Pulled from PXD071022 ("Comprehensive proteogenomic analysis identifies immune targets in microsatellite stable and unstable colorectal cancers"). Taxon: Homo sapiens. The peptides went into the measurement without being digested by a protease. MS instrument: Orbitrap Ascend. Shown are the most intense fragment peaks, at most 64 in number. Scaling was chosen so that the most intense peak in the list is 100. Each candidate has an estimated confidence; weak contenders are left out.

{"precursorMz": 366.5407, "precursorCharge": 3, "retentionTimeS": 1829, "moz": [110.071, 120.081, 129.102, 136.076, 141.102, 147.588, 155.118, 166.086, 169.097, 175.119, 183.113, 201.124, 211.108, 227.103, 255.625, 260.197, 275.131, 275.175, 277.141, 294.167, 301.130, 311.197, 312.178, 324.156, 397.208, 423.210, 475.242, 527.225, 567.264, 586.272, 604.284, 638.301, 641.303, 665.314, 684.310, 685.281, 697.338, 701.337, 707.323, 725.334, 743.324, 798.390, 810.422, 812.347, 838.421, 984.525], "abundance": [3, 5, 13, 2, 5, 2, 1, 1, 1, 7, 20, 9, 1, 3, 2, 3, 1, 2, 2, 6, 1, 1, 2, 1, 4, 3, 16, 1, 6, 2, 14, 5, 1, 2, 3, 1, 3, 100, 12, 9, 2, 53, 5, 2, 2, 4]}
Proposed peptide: RHESGASIKI
Match probability: 0.99
Runners-up: n/a
Modifications: none
Calculated mass: 1096.5989 Da
Mass error: +1.2 ppm
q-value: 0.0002
Protein match: Heterogeneous nuclear ribonucleoprotein K (HNRNPK, P61978)
Species: Homo sapiens
Neutral mass: 1096.600 Da
Peak labels: 260.197 [y2]; 294.167 [b2]; 147.588 [b2++]; 423.210 [b3]; 255.625 [b4++]; 567.264 [b5]; 638.301 [b6]; 725.334 [b7]; 838.421 [b8]; 277.141 [b2-NH3]; 275.131 [b5-H2O++]; 707.323 [b7-H2O]; 475.242 [b9-NH3++]; 697.338 [a7]; 810.422 [a8]; 110.071 [imm(H)]
Probable second peptide in the scan: EVAPPEYHR [z=3] - 175.119 [y1]; 312.178 [y2]; 397.208 [b4]; 604.284 [y4]; 701.337 [y5]; 798.390 [y6]